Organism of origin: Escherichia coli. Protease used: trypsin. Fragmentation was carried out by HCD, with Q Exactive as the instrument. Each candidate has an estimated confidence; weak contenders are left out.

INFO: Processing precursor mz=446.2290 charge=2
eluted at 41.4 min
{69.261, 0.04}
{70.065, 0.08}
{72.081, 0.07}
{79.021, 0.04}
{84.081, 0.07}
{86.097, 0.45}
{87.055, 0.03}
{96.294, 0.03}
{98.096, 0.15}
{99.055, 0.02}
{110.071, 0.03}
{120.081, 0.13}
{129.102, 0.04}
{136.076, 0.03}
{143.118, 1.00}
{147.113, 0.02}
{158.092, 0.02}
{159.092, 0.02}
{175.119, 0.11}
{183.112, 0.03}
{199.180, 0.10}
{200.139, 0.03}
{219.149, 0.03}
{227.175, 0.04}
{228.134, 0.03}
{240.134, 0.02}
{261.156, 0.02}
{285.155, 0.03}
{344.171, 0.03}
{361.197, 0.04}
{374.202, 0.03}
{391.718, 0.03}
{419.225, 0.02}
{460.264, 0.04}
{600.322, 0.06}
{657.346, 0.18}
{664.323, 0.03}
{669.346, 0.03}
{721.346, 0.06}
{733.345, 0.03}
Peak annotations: imm(V) at 72.081, imm(L/I) at 86.097, a1 at 143.118, y1-17 at 158.092, imm(W) at 159.092, y1 at 175.119, a2 at 200.139, b2 at 228.134, b3 at 285.155, y2-17 at 344.171, y2 at 361.197, y3 at 460.264, y5-64 at 600.322, y6-64 at 657.346, y5 at 664.323, y6 at 721.346
Proposed sequence: [+57.0215]-LGGM[+15.9949]VWR - 0.75
Precursor neutral mass: 890.443 Da